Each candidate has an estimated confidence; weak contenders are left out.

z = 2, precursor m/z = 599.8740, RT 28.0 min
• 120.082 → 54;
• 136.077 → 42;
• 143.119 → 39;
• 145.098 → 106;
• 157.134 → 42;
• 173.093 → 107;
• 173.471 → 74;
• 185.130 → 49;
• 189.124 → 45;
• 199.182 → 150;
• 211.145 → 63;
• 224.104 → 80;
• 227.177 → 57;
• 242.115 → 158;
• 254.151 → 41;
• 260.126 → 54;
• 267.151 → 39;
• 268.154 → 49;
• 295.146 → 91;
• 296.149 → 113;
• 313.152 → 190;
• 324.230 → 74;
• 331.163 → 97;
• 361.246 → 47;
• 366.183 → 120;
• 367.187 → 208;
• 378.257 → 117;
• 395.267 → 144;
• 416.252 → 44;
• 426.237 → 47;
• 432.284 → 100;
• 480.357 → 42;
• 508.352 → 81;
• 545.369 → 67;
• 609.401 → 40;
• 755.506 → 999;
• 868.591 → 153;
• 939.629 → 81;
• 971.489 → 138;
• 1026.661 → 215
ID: ATSALPLIALTK
Probability: 99%
Close rivals: none found
Formula: C55H99N13O16; Mass error: +0.1 ppm; Cleavages seen: 7 of 11; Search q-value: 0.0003; Termini: one end was not made by the enzyme
Peak identities: 145.10 [a2], 157.13 [int AL-28], 173.09 [b2], 185.13 [int AL], 199.18 [int LI-28], 211.15 [int LP], 227.18 [int LI], 242.12 [b3-18], 260.13 [b3], 313.15 [b4-18], 324.23 [int LPL], 331.16 [b4], 361.25 [y3], 378.26 [y7^2], 395.27 [int ALPL], 426.24 [b5-18], 432.28 [y4], 508.35 [int PLIAL], 545.37 [y5], 609.40 [int PLIALT], 755.51 [y7], 868.59 [y8], 939.63 [y9], 1026.66 [y10]

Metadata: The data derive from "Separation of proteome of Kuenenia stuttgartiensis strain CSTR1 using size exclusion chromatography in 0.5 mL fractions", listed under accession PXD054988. organism=Candidatus Kuenenia stuttgartensis. Experimental condition: run type: fraction series; strain: CSTR1; material: cell extract; extract: size exclusion fraction F3 (0.5 mL); fraction: F3. Protein digestion was performed with trypsin. Acquired on Orbitrap Fusion with HCD.